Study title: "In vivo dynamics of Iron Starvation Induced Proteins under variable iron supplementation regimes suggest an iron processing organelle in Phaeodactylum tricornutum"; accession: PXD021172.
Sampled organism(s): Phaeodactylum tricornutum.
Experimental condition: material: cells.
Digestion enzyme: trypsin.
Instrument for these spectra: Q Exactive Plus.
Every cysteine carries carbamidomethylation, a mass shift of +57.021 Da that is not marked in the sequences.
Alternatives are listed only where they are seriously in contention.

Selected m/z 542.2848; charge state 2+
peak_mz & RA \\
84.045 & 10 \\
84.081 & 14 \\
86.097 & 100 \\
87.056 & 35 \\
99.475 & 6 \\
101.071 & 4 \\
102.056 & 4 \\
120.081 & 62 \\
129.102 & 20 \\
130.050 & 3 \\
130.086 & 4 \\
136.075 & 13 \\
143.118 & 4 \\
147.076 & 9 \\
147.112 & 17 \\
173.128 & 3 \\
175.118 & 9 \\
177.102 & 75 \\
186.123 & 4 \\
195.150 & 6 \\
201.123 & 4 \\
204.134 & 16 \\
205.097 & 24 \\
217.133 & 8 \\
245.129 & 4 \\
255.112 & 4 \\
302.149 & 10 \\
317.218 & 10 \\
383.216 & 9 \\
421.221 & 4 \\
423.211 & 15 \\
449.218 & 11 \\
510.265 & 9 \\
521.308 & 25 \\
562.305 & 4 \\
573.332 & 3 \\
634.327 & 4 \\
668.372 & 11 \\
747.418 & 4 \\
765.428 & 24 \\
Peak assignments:
147.11: y1
204.13: y2
317.22: y3
521.31: y5
668.37: y6
765.43: y7
383.22: y7(2+)
205.10: b2
129.10: y1-H2O
130.09: y1-NH3
186.12: y2-H2O
177.10: a2
217.13: PF-CO internal
245.13: PF internal
302.15: PFG internal
449.22: PFGF internal
562.31: PFGFL internal
84.08: imm K-NH3
86.10: imm L/I
87.06: imm N
120.08: imm F
Candidates, best first:
1) GFNPFGFLGK (prob. 99%)
PTMs: none
Molecular formula: C54H74N12O12
Precursor error: +0.1 ppm
Explained intensity: 80%
Taxon: Phaeodactylum tricornutum
Neutral mass: 1082.555 Da